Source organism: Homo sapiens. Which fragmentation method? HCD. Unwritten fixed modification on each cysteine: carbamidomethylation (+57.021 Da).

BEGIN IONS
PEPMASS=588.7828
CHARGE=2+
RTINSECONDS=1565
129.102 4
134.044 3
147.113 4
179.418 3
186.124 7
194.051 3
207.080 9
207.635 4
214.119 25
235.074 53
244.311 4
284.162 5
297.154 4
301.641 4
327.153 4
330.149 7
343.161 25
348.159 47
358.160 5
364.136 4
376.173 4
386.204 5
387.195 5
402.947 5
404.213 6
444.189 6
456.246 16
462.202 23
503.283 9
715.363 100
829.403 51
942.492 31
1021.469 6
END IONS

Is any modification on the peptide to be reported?
Yes; oxidation on M1.

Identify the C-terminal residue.
Lysine (K)

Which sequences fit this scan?
#1 M(ox)SLNPDVQEK 0.99

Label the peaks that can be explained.
129.102 = y1-H2O, 147.113 = y1, 207.080 = a2, 235.074 = b2, 284.162 = b3-CH4SO, 330.149 = b3-H2O, 343.161 = int DVQ, 348.159 = b3, 386.204 = y3-H2O, 404.213 = y3, 444.189 = b4-H2O, 462.202 = b4, 503.283 = y4, 715.363 = y6, 829.403 = y7, 942.492 = y8

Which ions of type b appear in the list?
b2, b3 and b4.

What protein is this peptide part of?
Cytochrome P450 2U1 (CYP2U1, Q7Z449), residues 368 to 377.

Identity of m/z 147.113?
The peak at m/z 147.113 is assigned to y1, which represents the last residue (K), charge 1+.